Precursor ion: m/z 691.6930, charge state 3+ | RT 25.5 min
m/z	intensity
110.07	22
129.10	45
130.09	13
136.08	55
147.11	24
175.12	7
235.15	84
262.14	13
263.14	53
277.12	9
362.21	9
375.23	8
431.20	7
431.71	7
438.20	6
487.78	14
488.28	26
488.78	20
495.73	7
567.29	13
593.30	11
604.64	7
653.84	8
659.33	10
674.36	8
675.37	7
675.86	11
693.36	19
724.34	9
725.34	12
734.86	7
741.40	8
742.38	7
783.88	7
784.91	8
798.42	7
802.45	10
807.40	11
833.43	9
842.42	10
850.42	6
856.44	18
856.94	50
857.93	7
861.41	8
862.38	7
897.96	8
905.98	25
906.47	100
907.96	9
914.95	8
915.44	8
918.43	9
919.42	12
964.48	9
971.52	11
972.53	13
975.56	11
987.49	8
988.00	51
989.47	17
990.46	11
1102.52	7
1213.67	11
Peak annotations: 147.11 y1 +K, 262.14 y2 +D, 375.23 y3 +L, 593.30 y5 +SM, 724.34 y6 +M, 861.41 y7 +H, 431.20 y7^2+, 918.43 y8 +G, 989.47 y9 +A, 1102.52 y10 +I, 742.38 y14^2+, 856.44 y16^2+ +VE, 905.98 y17^2+ +V, 987.49 y18^2+ +Y, 263.14 b2 +VY, 362.21 b3 +V, 971.52 b9, 675.37 b13^2+, 906.47 b17^2+, 129.10 y1-H2O, 130.09 y1-NH3, 897.96 b17-NH3^2+, 235.15 a2, 110.07 immonium H, 136.08 immonium Y, 431.71 y7^2+ 13C, 972.53 b9 13C
Leading candidate: VYVVERGPAIAGHMSMLDK
Confidence: confident
Modifications: none
Chemical formula: C91H149N25O26S2
Mass error: +1.2 ppm
Share of listed intensity explained: 57%
Cleavages seen: 13 of 18
Source protein: 4Fe-4S dicluster domain-containing protein (SAMN02745219_03545, A0A1M6MWH4)
Precursor neutral mass: 2072.057 Da
Order not shown by the fragments: V4-E5, R6-A9, S15-M16

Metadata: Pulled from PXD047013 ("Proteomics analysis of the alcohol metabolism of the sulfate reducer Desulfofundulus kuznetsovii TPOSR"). Species: Desulfofundulus sp. TPOSR. Recorded for this sample: strain: TPOSR (DSM 110707); genome: GCF_011393055.1; material: cells; treatment: lactate (20 mM) as electron donor; time: mid-exponential phase. Protease: trypsin. The peptide ions were fragmented by HCD; the mass spectrometer was Orbitrap Exploris 480.